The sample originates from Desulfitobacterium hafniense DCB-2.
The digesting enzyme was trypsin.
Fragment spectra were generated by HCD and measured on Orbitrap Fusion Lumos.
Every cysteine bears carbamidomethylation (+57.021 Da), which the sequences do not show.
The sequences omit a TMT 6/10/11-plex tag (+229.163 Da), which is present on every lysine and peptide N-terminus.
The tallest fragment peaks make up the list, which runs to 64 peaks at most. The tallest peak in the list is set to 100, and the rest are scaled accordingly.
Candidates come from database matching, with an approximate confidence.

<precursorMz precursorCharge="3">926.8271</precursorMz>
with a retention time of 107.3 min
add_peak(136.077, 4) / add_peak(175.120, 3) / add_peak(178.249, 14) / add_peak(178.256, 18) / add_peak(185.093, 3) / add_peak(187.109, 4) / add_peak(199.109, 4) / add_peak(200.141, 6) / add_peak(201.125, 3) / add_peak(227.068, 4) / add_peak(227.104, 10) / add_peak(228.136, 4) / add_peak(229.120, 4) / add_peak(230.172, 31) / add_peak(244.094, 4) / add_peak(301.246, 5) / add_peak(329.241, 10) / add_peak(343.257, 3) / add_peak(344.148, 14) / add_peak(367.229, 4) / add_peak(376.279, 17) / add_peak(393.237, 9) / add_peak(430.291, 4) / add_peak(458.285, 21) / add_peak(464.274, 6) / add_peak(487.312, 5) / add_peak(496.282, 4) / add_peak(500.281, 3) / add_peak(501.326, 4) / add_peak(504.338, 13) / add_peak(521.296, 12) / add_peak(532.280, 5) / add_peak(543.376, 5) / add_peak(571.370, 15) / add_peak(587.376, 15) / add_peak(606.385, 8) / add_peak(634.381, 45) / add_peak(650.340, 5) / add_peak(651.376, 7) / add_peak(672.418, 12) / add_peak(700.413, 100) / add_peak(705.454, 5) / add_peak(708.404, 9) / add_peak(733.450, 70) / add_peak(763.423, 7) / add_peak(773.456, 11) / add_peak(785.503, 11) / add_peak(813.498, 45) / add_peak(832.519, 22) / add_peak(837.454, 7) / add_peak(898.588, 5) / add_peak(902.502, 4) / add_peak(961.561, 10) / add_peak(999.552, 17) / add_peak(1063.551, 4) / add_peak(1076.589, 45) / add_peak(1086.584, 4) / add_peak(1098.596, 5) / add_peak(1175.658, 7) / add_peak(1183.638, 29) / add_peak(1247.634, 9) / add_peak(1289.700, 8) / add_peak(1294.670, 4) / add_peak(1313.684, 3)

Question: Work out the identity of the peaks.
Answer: y1 (376.279), y2 (504.338), y3 (651.376), y4 (837.454), y6 (1063.551), y6²⁺ (532.280), y8 (1247.634), b1 (393.237), b2 (464.274), b3 (521.296), b4 (634.381), b5 (733.450), b6 (832.519), b7 (961.561), b8 (1076.589), b9 (1175.658), b10 (1289.700), y2-NH3 (487.312), y3-CH4SO (587.376), y4-CH4SO (773.456), y5-CH4SO (902.502), y6-CH4SO (999.552), y6-CH4SO²⁺ (500.281), y7-CH4SO (1086.584), y8-CH4SO (1183.638), a4 (606.385), a5 (705.454), internal VED (344.148), immonium Y (136.077), tag ion (230.172)

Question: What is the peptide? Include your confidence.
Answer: YAGLVVEDVNIEPSPEWM[+15.9949]QK, probability 99%